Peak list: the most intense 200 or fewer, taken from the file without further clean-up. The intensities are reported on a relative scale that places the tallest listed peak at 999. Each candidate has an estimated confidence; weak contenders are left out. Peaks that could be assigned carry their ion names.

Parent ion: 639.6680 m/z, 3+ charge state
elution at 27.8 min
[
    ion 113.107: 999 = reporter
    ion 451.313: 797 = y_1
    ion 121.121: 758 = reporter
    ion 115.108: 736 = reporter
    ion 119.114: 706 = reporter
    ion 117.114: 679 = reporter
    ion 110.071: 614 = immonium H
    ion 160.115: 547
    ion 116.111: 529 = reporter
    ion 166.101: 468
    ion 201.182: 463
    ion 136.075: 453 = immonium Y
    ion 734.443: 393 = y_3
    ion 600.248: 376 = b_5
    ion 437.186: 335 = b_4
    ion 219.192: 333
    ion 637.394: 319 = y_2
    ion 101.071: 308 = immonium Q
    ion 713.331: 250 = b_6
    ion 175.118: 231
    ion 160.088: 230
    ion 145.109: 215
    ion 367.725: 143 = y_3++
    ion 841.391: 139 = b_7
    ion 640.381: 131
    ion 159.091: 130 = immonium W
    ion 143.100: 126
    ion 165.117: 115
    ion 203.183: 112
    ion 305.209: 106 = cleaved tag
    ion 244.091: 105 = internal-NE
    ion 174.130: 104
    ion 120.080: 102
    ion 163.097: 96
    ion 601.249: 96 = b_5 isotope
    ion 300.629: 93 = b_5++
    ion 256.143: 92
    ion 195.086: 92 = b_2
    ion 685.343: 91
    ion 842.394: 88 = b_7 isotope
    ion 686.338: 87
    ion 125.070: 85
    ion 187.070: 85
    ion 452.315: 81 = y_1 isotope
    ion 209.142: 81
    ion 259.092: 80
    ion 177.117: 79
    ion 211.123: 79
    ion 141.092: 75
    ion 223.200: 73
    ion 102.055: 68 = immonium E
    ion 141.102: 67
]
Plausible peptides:
* HGNQYIQVNEPWK(+304.21): near certain
Mods: an iTRAQ 8-plex tag on K13 | Elemental formula: C80[13C]7H129N24[15N]O24 | Calculated mass: 1915.9847 Da | Mass error: -1.3 ppm | Explained intensity: 69% | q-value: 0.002

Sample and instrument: The proteins had been digested by trypsin. MS instrument: Q Exactive.